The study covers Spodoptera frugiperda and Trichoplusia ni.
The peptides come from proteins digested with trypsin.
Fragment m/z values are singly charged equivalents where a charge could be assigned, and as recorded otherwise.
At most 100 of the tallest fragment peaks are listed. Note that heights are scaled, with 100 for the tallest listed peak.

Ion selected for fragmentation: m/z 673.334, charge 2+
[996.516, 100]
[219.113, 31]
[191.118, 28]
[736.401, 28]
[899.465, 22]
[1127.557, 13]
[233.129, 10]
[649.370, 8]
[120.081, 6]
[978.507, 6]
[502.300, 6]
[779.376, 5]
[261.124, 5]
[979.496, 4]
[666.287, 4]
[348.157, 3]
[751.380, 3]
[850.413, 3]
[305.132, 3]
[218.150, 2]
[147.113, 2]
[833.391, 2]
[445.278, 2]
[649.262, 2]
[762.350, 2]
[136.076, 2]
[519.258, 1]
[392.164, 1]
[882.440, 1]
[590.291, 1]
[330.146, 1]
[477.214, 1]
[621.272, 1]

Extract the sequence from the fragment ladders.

Taking the precursor at m/z 673.334 with its charge of 2+, we get a neutral mass of 1344.653 Da.

For the y series, read from the C-terminus and start from water plus a proton (19.018):
y1 147.113: +128.095 = K
y2 218.150: +71.037 = A
y4 445.278: +227.128 = perhaps A + R, or L/I + N, or Q + V (order unknown)
y5 502.300: +57.022 = G
y6 649.370: +147.070 = F
y7 736.401: +87.031 = S
y8 899.465: +163.064 = Y
y9 996.516: +97.051 = P
y10 1127.557: +131.041 = M
Step from the last y ion to MH+: 218.10 = perhaps A + F (order unknown)

Combined: [gap 218.10]MPYSFG[gap 227.128]AK. These steps give only the mass of each gap.

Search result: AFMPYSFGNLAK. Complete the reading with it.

AF accounts for the 218.10 gap (calc. 218.106).
NL accounts for the 227.128 gap (calc. 227.127).
Its calculated mass is 1344.654 Da, and the precursor gives 1344.653.

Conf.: near certain
Peak labels:
- 120.081: immonium F
- 136.076: immonium Y
- 147.113: y1
- 191.118: a2
- 218.150: y2
- 219.113: b2
- 233.129: int(PY-CO)
- 261.124: int(PY)
- 330.146: int(PYS-H2O)
- 348.157: int(PYS)
- 392.164: int(MPY)
- 445.278: y4
- 502.300: y5
- 649.370: y6
- 666.287: int(PYSFGN)
- 736.401: y7
- 882.440: y8-NH3
- 899.465: y8
- 978.507: y9-H2O
- 979.496: y9-NH3
- 996.516: y9
- 1127.557: y10